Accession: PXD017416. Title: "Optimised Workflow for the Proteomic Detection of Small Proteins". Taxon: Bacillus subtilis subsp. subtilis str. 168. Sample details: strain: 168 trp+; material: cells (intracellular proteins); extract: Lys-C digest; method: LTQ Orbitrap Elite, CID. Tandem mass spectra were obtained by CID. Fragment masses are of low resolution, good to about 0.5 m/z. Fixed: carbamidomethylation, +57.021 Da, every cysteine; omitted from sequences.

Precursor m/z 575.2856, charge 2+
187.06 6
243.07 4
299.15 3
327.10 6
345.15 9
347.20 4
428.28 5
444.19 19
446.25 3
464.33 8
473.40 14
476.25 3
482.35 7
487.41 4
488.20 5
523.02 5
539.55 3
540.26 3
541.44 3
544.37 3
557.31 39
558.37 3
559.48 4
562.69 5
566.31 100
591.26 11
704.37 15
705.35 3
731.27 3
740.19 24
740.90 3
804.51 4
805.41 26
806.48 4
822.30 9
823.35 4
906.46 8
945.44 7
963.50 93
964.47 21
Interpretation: SVGTTLDEAEK
Assignment confidence: 0.99
Other candidates: -
Calculated monoisotopic mass: 1148.5561 Da
Bonds covered: 7 of 10
Protein: Inosine-5'-monophosphate dehydrogenase (guaB, P21879)
Species: Bacillus subtilis
Precursor neutral mass: 1148.557 Da
Order not shown by the fragments: S1-V2, A9-K11
Explained peaks:
precursor-H2O++ 566.31
y(9)+ 963.50
y(7)+ 805.41
y(9)+ 13C 964.47
y(6)+ 704.37
y(9)-H2O++ 473.40
y(5)+ 591.26
b(4)+ 345.15
y(8)+ 906.46
y(9)++ 482.35
y(9)-H2O+ 945.44
b(2)+ 187.06
b(4)-H2O+ 327.10
b(5)-H2O+ 428.28
y(7)+ 13C 806.48
y(3)+ 347.20
y(4)+ 476.25
b(6)-H2O+ 541.44
y(6)+ 13C 705.35
b(5)+ 446.25